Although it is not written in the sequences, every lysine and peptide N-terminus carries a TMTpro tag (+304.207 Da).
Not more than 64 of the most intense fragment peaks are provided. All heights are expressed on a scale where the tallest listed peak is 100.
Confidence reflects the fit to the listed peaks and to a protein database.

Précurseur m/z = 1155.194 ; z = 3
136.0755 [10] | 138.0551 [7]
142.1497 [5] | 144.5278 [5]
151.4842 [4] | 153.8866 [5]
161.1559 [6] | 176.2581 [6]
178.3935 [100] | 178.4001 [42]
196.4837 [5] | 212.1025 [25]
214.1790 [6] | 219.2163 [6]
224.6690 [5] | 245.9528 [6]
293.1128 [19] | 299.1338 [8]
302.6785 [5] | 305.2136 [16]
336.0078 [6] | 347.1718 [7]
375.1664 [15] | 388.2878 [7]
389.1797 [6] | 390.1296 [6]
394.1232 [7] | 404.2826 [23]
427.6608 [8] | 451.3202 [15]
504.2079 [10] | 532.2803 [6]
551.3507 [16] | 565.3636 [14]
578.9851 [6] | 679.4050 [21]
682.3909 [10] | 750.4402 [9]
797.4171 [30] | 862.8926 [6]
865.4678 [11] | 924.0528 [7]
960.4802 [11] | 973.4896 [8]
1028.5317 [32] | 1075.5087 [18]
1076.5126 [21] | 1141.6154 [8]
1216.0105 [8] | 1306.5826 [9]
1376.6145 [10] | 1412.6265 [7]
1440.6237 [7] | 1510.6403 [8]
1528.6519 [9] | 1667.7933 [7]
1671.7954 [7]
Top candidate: VFMDYDM(ox)M(ox)ASPNYEYEIYDANNK
Chance of being right: 99%
Close rivals: none
Formula: C141[13C]14H225N29[15N]4O50S3; Calculated monoisotopic mass: 3462.5591 Da; Share of listed intensity explained: 47%; Measured neutral mass: 3462.560 Da
What each peak is: 136.0755 (immonium Y), 299.1338 (int. SPN), 305.2136 (whole tag), 375.1664 (int. PNY), 394.1232 (int. DYD), 404.2826 (b1), 451.3202 (y1), 504.2079 (int. PNYE), 551.3507 (b2), 565.3636 (y2), 679.4050 (y3), 682.3909 (b3), 750.4402 (y4), 797.4171 (b4), 865.4678 (y5), 960.4802 (b5), 1028.5317 (y6), 1075.5087 (b6), 1076.5126 (b6 isotope), 1141.6154 (y7), 1376.6145 (b9-CH4SO), 1412.6265 (a9), 1440.6237 (b9)

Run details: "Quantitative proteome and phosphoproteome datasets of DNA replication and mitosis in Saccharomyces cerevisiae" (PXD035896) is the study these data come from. The sample was obtained from Saccharomyces cerevisiae. Cells harvested by centrifugation, rinsed with 20% TCA, digested, TMT-labelled and multiplexed; proteome and phosphopeptide-enriched fractions analysed on Orbitrap Fusion Lumos and Orbitrap Eclipse. Sample details: strain: W303; material: cells; genotype: wild type; medium: YEPD (yeast extract, peptone, glucose); method: TMT isobaric labelling. Cleaved with trypsin. Precursor fragmentation: HCD.